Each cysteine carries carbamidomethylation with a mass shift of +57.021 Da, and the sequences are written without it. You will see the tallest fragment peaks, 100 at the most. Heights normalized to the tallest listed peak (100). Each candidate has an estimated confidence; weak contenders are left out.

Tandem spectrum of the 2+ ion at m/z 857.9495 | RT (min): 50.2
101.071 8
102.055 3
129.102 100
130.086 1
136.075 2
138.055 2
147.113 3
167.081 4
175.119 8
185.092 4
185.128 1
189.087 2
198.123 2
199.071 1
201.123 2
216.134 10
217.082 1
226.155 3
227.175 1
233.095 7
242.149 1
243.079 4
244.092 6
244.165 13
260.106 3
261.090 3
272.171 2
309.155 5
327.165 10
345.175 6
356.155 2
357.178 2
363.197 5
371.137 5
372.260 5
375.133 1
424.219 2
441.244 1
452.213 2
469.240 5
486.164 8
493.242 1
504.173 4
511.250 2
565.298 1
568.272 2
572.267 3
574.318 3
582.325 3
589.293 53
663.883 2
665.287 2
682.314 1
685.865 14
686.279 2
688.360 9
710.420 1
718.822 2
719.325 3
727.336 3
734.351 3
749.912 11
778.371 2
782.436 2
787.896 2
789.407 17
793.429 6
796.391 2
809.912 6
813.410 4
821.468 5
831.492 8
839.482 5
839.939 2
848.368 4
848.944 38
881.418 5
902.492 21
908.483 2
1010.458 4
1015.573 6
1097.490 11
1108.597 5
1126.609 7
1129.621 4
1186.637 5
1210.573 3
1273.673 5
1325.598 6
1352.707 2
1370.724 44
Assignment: ESKPSGNILTVPETSR - secure
Modifications: none; Chemical formula: C72H123N21O27; Precursor mass error: -3.1 ppm; Cleavages seen: 13 of 15; Source protein: Lysine-specific demethylase 6A (KDM6A, O15550); Residues: 717-732; Precursor neutral mass: 1713.884 Da
Peak identities: a(1) at 102.055; internal PS-H2O at 167.081; y(1) at 175.119; internal PS at 185.092; a(2) at 189.087; internal SK-H2O at 198.123; b(2)-H2O at 199.071; internal TV at 201.123; internal SK at 216.134; b(2) at 217.082; internal KP at 226.155; internal IL at 227.175; b(3)-H2O at 327.165; b(3) at 345.175; internal PSGN at 356.155; y(3) at 363.197; b(4)-H2O at 424.219; internal PSGNI at 469.240; b(5)-H2O at 511.250; b(6)-H2O at 568.272; y(5)-NH3 at 572.267; internal PSGNIL at 582.325; y(5) at 589.293; b(7)-H2O at 682.314; y(13)++ at 685.865; y(6) at 688.360; y(14)++ at 749.912; y(7) at 789.407; y(15)++ at 793.429; b(8) at 813.410; precursor-H2O++ at 848.944; y(8) at 902.492; b(9)-H2O at 908.483; y(9) at 1015.573; b(11)-H2O at 1108.597; b(11) at 1126.609; y(10) at 1129.621; y(11) at 1186.637; y(12) at 1273.673; b(13) at 1352.707; y(13) at 1370.724

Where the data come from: The sample material stems from Homo sapiens. Sample conditions: method: strong cation exchange fractionation; extract: strong cation exchange peptide fraction; fraction: SCX fraction 4. The proteins were cleaved with trypsin. Fragmentation mode: HCD.